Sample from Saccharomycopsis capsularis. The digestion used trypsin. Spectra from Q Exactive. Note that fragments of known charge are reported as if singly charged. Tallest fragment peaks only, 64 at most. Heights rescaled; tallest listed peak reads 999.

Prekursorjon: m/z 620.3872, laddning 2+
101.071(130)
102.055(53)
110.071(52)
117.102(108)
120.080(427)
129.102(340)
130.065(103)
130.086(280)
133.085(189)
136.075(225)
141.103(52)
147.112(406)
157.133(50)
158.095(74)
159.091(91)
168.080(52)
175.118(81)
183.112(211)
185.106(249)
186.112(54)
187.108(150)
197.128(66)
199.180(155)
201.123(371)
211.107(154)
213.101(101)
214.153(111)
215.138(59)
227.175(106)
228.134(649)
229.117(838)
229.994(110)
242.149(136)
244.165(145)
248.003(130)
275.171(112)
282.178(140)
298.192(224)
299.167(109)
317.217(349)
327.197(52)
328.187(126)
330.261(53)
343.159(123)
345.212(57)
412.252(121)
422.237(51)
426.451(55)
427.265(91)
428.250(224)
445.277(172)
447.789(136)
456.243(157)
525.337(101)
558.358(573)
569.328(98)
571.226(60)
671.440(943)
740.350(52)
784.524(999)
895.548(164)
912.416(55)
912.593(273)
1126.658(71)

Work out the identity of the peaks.
101.071 = imm Q, 129.102 = y1-H2O, 130.086 = y1-NH3, 147.112 = y1, 199.180 = int II-CO, 201.123 = a2, 211.107 = b2-H2O, 214.153 = int QI-CO, 227.175 = int II, 228.134 = int VQ, 229.117 = b2, 242.149 = int QI, 299.167 = int LQG, 317.217 = y3, 328.187 = b3, 343.159 = int DVQ, 412.252 = int ILQG, 427.265 = y4-H2O, 428.250 = y4-NH3, 445.277 = y4, 456.243 = b4, 558.358 = y5, 569.328 = b5, 671.440 = y6, 784.524 = y7, 895.548 = y8-NH3

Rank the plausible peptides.
  LDVQIILQGLK (confident, 99%)

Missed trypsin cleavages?
No missed sites.

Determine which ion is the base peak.
Peak m/z 784.524 -> y7: the last 7 residues (IILQGLK), charge 1+.

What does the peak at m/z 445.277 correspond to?
The signal at m/z 445.277 is annotated y4: the last 4 residues (QGLK), charge 1+.